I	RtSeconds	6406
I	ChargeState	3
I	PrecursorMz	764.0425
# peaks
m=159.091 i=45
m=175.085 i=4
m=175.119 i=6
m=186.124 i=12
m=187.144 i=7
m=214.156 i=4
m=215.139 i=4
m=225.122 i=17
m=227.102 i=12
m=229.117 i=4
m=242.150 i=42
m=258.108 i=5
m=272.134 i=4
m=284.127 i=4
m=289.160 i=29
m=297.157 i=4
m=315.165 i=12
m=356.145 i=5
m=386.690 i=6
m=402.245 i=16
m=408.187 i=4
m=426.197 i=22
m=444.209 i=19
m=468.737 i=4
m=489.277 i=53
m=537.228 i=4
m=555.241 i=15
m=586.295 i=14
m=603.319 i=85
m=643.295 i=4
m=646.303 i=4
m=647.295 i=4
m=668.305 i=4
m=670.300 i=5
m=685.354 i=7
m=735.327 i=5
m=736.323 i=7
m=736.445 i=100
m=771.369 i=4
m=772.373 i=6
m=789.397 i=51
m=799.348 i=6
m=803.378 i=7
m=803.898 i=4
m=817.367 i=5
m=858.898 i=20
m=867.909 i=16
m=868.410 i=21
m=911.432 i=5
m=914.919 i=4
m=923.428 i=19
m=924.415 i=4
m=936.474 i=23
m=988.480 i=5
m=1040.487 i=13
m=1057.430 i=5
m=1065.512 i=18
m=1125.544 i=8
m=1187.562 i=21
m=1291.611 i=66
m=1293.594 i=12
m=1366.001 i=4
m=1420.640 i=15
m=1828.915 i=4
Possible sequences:
* ASRIQEGKEPEEFWNSLGGR (secure, 99%)
PTMs: none
Formula: C99H152N30O33
Calculated mass: 2289.1138 Da
Mass error: -3.5 ppm
Matched intensity: 68%
Bonds covered: 13 of 19
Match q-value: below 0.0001
Neutral mass: 2289.106 Da
Order not fixed by the main ion series: A1-R3, I4-Q5, G7-K8, P10-E11
Explained peaks: Imm-W (159.091) | y1 (175.119) | internal GK (186.124) | internal IQ-CO (214.156) | internal EP (227.102) | internal IQ (242.150) | internal QE (258.108) | y3-NH3 (272.134) | y3 (289.160) | internal EGK-H2O (297.157) | internal EGK (315.165) | internal EPE (356.145) | y7-NH3++ (386.690) | y4 (402.245) | internal EGKE (444.209) | y8++ (468.737) | y5 (489.277) | y6-NH3 (586.295) | y6 (603.319) | y11++ (646.303) | b6 (685.354) | y7-NH3 (772.373) | y7 (789.397) | y14++ (803.378) | y15-H2O++ (858.898) | y15++ (867.909) | y15++ iso1 (868.410) | y16-NH3++ (923.428) | y8 (936.474) | y17++ (988.480) | y9 (1065.512) | y11 (1291.611) | y12 (1420.640)

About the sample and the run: The sample comes from Mus musculus. Sample details: strain: Pkd1 flox/flox; Pax8rtTA; TetOCre; material: primary kidney cell culture; extract: anti-Anks3 immunoprecipitate, 75 kDa gel band. Proteins were proteolysed with trypsin. Data acquired on Q Exactive Plus.